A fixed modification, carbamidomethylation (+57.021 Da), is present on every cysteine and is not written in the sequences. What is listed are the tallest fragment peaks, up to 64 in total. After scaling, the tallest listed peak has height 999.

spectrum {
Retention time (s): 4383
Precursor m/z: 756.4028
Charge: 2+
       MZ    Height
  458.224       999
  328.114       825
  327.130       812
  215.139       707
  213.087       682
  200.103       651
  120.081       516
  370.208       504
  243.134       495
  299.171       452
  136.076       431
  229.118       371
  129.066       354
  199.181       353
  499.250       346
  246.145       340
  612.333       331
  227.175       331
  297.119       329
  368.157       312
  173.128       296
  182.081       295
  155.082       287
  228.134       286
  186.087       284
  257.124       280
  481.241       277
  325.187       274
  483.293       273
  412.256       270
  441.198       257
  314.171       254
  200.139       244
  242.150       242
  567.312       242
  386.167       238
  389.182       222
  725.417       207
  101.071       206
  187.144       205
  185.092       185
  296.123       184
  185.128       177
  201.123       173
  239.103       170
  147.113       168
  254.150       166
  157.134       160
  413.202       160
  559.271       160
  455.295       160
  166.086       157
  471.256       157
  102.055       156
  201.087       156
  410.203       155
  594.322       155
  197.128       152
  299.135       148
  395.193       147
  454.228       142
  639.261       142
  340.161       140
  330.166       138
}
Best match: LEAGGALLLDTPDNL (99%)
Mods: none; Formula: C66H110N16O24; Error: +2.1 ppm; Cleavages seen: 8 of 14; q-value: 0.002; Protein: CO2 hydration protein (chpX, Q8VPV3); Residues: 21-35; Neutral mass: 1510.791 Da; Peptide ends: one end was not made by the enzyme; Stretches of unproven order: L1-E2, G4-A6, L9-D10, P12-D13, N14-L15
Matched peaks: 102.055 -> immonium E | 186.087 -> internal AGG | 215.139 -> a2 | 228.134 -> y2-H2O | 229.118 -> y2-NH3 | 242.150 -> internal GAL | 243.134 -> b2 | 246.145 -> y2 | 257.124 -> internal AGGA | 299.171 -> internal GGAL | 314.171 -> b3 | 327.130 -> internal PDN | 330.166 -> internal LDT | 410.203 -> b5-H2O | 441.198 -> y4-NH3 | 458.224 -> y4 | 471.256 -> a6 | 481.241 -> b6-H2O | 499.250 -> b6 | 559.271 -> y5 | 594.322 -> b7-H2O | 612.333 -> b7 | 725.417 -> b8

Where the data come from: Material from Synechococcus elongatus PCC 7942 = FACHB-805 was analysed. The proteins underwent trypsin digestion. The experiment used Q Exactive as its mass spectrometer.